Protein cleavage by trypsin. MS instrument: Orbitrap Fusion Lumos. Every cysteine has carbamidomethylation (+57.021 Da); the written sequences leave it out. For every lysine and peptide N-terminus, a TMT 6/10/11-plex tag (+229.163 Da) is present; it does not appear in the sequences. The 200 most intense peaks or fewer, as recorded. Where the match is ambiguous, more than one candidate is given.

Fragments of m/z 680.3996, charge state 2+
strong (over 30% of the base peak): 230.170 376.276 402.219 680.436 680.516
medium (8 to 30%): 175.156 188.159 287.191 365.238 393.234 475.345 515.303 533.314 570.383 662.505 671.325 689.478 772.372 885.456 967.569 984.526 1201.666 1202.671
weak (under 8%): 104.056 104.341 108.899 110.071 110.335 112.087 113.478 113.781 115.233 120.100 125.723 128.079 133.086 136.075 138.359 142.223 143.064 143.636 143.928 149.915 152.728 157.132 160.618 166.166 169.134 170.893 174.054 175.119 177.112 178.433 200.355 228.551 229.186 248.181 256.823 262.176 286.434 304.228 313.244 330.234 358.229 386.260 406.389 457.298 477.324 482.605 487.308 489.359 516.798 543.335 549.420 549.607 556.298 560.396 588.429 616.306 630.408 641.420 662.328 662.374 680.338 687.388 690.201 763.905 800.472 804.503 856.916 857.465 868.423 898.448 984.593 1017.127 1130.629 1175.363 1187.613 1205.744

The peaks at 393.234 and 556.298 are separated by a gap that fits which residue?
The spacing of 163.064 matches tyrosine (Y), whose residue mass is 163.063.

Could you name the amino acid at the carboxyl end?
That is lysine (K).

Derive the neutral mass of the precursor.
1358.785 Da, where the mass equals 2 times (m/z − 1.00728).

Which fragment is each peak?
* 376.276 = y1
* 475.345 = y2
* 588.429 = y3
* 689.478 = y4
* 804.503 = y5
* 967.569 = y6
* 393.234 = b1
* 556.298 = b2
* 671.325 = b3
* 772.372 = b4
* 885.456 = b5
* 984.526 = b6
* 365.238 = a1
* 857.465 = a5
* 136.075 = Y immonium
* 230.170 = cleaved tag

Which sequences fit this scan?
YYDTLVK, probability 99%

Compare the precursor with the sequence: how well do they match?
m/z calculated: 680.3999. Resulting error: -0.4 ppm.

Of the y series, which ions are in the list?
y1, y2, y3, y4, y5 and y6.

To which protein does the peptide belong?
Ras GTPase-activating-like protein IQGAP2 (Iqgap2, Q3UQ44), residues 579 to 585.

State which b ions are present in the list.
b1, b2, b3, b4, b5 and b6.